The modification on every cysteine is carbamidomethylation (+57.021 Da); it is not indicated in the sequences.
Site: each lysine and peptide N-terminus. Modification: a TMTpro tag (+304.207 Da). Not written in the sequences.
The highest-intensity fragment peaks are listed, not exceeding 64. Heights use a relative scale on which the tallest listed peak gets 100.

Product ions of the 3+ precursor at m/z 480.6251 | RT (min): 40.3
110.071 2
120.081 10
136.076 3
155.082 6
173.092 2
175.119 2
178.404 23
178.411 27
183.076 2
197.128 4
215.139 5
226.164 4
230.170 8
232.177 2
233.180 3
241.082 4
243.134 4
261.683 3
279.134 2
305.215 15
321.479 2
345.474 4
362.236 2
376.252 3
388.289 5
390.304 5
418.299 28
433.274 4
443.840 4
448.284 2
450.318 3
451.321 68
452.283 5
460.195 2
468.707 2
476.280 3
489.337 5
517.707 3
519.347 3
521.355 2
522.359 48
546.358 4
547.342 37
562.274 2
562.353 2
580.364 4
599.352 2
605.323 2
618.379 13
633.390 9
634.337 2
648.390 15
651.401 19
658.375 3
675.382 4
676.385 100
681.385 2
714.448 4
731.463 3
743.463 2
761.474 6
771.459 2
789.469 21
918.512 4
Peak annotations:
451.321	y1 +K
226.164	y1^2
522.359	y2 +A
261.683	y2^2
651.401	y3 +E
418.299	b1 +L
547.342	b2 +E
676.385	b3 +E
789.469	b4 +L
918.512	b5 +E
633.390	y3-H2O
658.375	b3-H2O
771.459	b4-H2O
390.304	a1
519.347	a2
648.390	a3
761.474	a4
215.139	internal EL-CO
243.134	internal EL
305.215	cleaved tag
Shortlist:
  LEELEAK | 0.65
  LEEIEAK | 0.30
These differ only by I and L, which have the same mass.
Observed mass: 1438.853 Da

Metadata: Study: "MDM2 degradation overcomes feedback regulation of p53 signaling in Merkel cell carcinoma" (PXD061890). Species: Homo sapiens. The protease used was trypsin. The instrument was Orbitrap Fusion Lumos, and the fragmentation method was HCD.